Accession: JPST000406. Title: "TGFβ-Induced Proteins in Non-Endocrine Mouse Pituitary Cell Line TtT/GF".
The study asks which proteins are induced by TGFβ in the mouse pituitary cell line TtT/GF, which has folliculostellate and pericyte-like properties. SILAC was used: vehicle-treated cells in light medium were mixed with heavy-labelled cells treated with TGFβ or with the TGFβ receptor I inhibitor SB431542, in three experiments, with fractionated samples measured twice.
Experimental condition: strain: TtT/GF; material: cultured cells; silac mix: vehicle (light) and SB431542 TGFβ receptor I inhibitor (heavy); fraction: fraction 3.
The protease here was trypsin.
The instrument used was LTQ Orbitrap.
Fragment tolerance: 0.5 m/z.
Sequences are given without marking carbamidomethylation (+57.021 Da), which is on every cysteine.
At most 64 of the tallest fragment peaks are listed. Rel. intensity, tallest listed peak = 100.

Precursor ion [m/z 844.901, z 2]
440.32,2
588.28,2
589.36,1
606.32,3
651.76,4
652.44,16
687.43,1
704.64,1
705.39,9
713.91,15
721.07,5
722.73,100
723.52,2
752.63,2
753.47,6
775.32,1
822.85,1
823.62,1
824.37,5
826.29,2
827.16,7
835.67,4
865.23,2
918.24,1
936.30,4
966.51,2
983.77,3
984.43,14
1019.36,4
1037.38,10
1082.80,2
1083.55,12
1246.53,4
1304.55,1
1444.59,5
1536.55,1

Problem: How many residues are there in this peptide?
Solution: It has 15 residues.

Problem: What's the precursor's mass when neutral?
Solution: Taking the proton mass 1.00728 off the m/z and then multiplying by 2 gives 1687.787 Da.

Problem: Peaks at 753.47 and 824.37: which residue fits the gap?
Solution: The gap is 70.90, which matches alanine (A), residue mass 71.04.

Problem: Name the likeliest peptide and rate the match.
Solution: MLPTYVCATPDGTEK[+6.0201]
Confidence: 99%

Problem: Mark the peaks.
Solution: 440.32 (y4), 588.28 (b5-H2O), 589.36 (b5-H2O 13C), 606.32 (b5), 652.44 (y6), 705.39 (b6), 713.91 (y13-H2O^2), 722.73 (y13^2), 753.47 (y7), 824.37 (y8), 936.30 (b8), 984.43 (y9), 1019.36 (b9-H2O), 1037.38 (b9), 1083.55 (y10), 1246.53 (y11), 1444.59 (y13), 1536.55 (b14)